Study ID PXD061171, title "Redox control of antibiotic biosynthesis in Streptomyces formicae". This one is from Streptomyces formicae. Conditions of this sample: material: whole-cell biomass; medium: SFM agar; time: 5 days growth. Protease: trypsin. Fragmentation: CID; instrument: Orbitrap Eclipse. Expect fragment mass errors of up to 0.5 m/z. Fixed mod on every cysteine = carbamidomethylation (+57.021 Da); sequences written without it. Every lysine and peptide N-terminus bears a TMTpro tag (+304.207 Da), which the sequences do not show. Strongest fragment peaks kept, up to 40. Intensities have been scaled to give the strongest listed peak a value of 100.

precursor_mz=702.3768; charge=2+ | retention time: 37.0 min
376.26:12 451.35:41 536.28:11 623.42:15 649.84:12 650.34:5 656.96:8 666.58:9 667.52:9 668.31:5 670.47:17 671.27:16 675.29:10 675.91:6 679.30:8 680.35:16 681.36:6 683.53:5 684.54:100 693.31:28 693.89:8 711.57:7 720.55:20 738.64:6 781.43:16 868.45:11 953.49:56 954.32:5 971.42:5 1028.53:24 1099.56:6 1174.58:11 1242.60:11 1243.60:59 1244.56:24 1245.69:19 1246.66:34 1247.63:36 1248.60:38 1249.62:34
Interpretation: ACSGTGDK
Estimated probability: 99%
Not ruled out: n/a
Modifications: only the fixed ones; Source protein: Chaperone protein DnaJ (dnaJ, A0A291QCA4); Protein positions: 179-186; Species: Streptomyces formicae; Order not fixed by the main ion series: S3-G4, T5-D7
Peak labels: y1 451.35, y6 868.45, y7 1028.53, b1 376.26, b2 536.28, b4 680.35, b7 953.49, y3 or b3 623.42, y5 or b5 781.43, prec-H2O++ 693.31, b4 isotope 681.36, b7 isotope 954.32